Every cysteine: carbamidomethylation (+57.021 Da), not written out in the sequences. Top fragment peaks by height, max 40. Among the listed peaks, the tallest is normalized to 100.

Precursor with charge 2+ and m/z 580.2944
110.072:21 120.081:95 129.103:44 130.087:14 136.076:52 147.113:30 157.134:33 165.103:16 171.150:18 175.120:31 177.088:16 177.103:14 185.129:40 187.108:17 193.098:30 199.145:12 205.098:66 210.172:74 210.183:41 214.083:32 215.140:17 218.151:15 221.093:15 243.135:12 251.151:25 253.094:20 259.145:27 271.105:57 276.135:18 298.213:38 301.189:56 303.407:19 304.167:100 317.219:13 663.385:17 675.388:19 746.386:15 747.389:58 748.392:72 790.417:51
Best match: (fo)-NAGVDGAMVVAK - 80%
Interpreted peaks: y1-H2O (129.103), y1-NH3 (130.087), y1 (147.113), b2 (214.083), y2 (218.151), b3-H2O (253.094), b3 (271.105), y3 (317.219), y7 (675.388), y8 (790.417)

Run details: The material is from Drosophila melanogaster. The protease used was trypsin. Fragmentation was done with HCD.